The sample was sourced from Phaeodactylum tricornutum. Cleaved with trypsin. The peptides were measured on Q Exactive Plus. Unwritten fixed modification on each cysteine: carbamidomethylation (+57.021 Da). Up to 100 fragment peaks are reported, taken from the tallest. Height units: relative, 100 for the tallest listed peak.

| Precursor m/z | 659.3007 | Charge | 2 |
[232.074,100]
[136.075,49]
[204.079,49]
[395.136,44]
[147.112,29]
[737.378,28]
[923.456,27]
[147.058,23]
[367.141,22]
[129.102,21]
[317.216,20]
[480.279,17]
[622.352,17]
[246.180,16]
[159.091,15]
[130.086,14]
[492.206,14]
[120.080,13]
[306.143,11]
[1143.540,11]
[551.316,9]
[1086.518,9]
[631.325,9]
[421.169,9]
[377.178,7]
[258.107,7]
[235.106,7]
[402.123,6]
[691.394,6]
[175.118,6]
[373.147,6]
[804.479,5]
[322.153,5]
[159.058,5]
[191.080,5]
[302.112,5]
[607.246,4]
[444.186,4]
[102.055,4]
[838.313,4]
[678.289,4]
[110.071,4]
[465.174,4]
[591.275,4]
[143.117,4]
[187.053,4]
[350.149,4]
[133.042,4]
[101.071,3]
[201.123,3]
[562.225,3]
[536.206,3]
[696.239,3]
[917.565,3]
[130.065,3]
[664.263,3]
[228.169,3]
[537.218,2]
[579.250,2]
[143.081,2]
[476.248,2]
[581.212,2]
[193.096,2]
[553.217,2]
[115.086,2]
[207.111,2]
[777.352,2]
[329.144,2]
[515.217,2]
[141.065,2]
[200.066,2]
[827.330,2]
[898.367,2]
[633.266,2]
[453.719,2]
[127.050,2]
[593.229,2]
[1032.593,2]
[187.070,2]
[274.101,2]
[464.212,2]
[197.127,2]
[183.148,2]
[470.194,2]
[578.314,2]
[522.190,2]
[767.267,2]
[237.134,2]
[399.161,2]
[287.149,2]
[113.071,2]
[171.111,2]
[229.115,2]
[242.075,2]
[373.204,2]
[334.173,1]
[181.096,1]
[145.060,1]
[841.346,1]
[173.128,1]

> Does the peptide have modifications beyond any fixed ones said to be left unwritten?
Yes. Reportable: carbamylation on the N-terminus.

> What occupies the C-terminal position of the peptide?
Lysine, written K.

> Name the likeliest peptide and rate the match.
[Carbamyl]-MGYWDAAYAVK [90%]

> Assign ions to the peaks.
{"147.11": "y1", "246.18": "y2", "317.22": "y3", "480.28": "y4", "551.32": "y5", "622.35": "y6", "737.38": "y7", "923.46": "y8", "1086.52": "y9", "1143.54": "y10", "232.07": "b2", "395.14": "b3", "581.21": "b4", "696.24": "b5", "838.31": "b7", "129.10": "y1-H2O", "130.09": "y1-NH3", "228.17": "y2-H2O", "453.72": "y8-NH3^2", "147.06": "a1", "204.08": "a2", "367.14": "a3", "553.22": "a4", "115.09": "int(AA-CO)", "143.08": "int(AA)", "143.12": "int(AV-CO)", "171.11": "int(AV)", "187.07": "int(DA)", "207.11": "int(AY-CO)", "235.11": "int(AY)", "258.11": "int(DAA)", "302.11": "int(WD)", "306.14": "int(AAY)", "322.15": "int(YW-CO)", "334.17": "int(YAV)", "350.15": "int(YW)", "373.15": "int(WDA)", "377.18": "int(AAYA)", "421.17": "int(DAAY)", "444.19": "int(WDAA)", "465.17": "int(YWD)", "136.08": "immonium Y", "159.09": "immonium W"}

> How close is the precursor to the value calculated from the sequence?
We calculate m/z 659.3003, so the error is +0.7 ppm.

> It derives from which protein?
Ribulose bisphosphate carboxylase large chain (rbcL, Q9TK52), residues 26 to 36.